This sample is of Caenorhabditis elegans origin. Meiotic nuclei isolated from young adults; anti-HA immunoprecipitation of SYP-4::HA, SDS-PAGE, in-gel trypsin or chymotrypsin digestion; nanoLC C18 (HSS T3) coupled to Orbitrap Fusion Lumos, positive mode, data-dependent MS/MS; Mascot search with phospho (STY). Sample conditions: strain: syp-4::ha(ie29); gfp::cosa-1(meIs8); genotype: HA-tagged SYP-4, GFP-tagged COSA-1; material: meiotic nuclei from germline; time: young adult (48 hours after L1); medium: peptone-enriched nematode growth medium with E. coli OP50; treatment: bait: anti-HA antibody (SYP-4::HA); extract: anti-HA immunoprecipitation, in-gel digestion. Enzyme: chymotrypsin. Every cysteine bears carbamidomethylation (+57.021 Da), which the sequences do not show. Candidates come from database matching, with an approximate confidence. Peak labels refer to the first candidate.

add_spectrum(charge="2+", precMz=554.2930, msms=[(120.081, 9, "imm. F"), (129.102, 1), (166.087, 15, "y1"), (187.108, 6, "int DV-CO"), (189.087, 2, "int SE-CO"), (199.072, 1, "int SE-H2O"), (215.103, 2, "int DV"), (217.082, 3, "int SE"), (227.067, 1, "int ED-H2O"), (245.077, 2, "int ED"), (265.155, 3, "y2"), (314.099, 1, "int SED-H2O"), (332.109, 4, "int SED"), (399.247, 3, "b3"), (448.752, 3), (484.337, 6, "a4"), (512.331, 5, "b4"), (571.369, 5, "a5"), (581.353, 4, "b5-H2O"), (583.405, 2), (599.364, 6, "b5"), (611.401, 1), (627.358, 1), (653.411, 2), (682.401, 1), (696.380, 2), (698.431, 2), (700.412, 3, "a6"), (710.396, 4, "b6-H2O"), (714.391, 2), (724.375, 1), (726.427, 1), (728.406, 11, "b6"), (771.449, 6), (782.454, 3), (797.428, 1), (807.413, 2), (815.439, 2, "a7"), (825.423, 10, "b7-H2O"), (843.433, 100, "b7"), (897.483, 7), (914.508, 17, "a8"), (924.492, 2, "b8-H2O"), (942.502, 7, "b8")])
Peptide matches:
* RKNLSEDVF (prob. 99%)
Mods: none
Elemental formula: C48H78N14O16
Precursor mass error: -0.5 ppm
Taxon: Caenorhabditis elegans
Measured neutral mass: 1106.571 Da
Cleavage: one end was not made by the enzyme
Order not fixed by the main ion series: R1-N3